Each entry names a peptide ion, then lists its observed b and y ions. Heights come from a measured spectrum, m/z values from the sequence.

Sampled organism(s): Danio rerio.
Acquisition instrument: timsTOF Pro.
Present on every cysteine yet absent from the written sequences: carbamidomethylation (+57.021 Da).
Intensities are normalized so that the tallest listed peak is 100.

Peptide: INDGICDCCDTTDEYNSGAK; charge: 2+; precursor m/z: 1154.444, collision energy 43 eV
343.1612: 77 = b3
362.2034: 47 = y4
400.1827: 45 = b4
476.2463: 28 = y5
513.2667: 45 = b5
639.3097: 66 = y6
673.2974: 70 = b6
768.3522: 62 = y7
788.3243: 53 = b7
1108.3856: 21 = b9
1200.5015: 21 = y11
1223.4126: 100 = b10
1360.5321: 21 = y12

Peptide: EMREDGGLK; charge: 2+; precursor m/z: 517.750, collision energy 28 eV
260.1969: 22 = y2
261.0904: 17 = b2
374.2398: 66 = y4
417.1915: 5 = b3
489.2668: 13 = y5
546.2341: 25 = b4
618.3093: 17 = y6
661.2610: 75 = b5
718.2825: 12 = b6
774.4105: 18 = y7
775.3040: 100 = b7
888.3880: 26 = b8
905.4509: 5 = y8

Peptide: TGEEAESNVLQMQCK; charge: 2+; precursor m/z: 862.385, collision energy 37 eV
288.1190: 44 = b3
307.1435: 19 = y2
417.1616: 37 = b4
435.2020: 8 = y3
488.1987: 100 = b5
566.2425: 56 = y4
617.2413: 36 = b6
694.3011: 8 = y5
704.2733: 21 = b7
807.3851: 49 = y6
818.3163: 31 = b8
906.4536: 16 = y7
917.3847: 21 = b9
1020.4965: 9 = y8
1030.4688: 8 = b10
1107.5286: 31 = y9
1158.5273: 33 = b11
1236.5712: 15 = y10

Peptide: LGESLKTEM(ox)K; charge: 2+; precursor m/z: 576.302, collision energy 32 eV
294.1482: 76 = y2
300.1554: 34 = b3
387.1874: 57 = b4
423.1908: 23 = y3
500.2715: 18 = b5
524.2385: 51 = y4
628.3665: 7 = b6
652.3334: 100 = y5
729.4141: 17 = b7
765.4175: 47 = y6
852.4495: 25 = y7
858.4567: 20 = b8
981.4921: 12 = y8
1005.4921: 13 = b9
1038.5135: 13 = y9

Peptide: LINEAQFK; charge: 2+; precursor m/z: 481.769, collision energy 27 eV
227.1754: 10 = b2
294.1812: 38 = y2
341.2183: 5 = b3
422.2398: 27 = y3
493.2769: 33 = y4
622.3195: 17 = y5
736.3624: 100 = y6
849.4465: 37 = y7